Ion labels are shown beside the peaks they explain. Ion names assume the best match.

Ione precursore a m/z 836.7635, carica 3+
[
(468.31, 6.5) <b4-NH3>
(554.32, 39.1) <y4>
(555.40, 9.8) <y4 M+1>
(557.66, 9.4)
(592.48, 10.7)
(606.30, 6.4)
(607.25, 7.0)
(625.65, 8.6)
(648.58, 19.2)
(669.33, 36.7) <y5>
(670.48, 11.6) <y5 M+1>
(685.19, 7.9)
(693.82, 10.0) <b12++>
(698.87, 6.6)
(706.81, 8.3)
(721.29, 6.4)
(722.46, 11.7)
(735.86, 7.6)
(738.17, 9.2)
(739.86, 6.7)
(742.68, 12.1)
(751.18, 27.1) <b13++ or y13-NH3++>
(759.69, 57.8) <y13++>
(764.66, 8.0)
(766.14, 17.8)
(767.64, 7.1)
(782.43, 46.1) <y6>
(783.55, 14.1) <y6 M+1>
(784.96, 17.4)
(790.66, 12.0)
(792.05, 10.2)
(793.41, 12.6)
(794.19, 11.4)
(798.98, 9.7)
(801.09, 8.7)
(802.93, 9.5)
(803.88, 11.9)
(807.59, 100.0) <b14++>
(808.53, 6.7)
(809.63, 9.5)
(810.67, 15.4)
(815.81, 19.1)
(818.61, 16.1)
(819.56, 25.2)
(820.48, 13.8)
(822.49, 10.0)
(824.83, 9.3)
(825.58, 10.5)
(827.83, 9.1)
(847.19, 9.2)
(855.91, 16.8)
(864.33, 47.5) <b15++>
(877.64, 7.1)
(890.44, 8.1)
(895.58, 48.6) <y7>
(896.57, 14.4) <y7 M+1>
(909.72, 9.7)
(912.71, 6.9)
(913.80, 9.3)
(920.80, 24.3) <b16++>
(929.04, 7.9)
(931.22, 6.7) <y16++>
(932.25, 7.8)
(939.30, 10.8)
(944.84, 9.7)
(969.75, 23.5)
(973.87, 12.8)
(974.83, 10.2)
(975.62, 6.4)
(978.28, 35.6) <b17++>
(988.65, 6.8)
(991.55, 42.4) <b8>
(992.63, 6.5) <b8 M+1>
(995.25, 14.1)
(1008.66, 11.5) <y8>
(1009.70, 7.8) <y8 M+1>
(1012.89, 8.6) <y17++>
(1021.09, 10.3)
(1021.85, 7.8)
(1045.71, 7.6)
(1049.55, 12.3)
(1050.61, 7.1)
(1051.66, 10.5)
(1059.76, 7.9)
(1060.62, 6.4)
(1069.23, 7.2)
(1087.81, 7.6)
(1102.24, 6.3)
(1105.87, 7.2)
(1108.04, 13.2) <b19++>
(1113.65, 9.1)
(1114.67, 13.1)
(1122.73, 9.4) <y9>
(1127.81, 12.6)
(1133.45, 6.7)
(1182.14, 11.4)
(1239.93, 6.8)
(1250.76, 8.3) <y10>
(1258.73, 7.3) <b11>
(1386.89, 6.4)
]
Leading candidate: [+57.0215]-IKDAYDNNPGLQNLLLDPYFK
ID confidence: 0.60
Measured neutral mass: 2507.269 Da

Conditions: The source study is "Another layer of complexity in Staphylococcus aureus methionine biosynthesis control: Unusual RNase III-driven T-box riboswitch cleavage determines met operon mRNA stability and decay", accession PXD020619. Species of origin: Staphylococcus aureus subsp. aureus str. Newman. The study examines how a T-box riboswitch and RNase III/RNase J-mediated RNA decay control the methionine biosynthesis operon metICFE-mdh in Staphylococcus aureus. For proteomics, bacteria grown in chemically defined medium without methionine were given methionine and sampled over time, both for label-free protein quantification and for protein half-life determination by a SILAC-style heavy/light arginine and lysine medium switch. Protease used: trypsin. The method of fragmentation was CID. Fragment masses are of low resolution, good to about 0.5 m/z.